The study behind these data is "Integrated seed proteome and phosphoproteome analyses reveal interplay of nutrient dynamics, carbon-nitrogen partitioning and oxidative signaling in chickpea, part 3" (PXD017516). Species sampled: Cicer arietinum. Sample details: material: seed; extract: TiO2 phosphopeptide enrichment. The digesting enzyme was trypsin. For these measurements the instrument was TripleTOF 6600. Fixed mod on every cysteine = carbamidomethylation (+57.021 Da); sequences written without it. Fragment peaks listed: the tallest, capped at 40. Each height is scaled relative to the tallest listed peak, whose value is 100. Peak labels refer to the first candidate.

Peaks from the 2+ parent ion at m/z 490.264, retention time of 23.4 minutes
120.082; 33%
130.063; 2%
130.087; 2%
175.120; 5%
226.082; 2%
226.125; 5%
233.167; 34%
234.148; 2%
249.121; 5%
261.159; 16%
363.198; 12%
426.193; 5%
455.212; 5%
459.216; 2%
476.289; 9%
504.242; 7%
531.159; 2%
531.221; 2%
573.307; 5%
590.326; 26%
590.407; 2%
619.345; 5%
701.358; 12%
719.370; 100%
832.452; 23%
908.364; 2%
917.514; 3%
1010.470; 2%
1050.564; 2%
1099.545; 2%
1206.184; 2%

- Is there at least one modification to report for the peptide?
  No, nothing to report.

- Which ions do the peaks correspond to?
  y_1+ +R 175.120, y_3+ +ST 363.198, y_4+ +I 476.289, y_5+ +N 590.326, y_6+ +E 719.370, y_7+ +L 832.452, b_2+ +FL 261.159, b_4+ +EN 504.242, y_6-H2O+ 701.358, a_2+ 233.167, immonium F 120.082

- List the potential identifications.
  FLENISTR
Assignment confidence: 99%

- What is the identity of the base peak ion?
  Ion: y_6+. m/z: 719.370. Corresponds to the last 6 residues (ENISTR), charge 1+.

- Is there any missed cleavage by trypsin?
  No missed cleavages.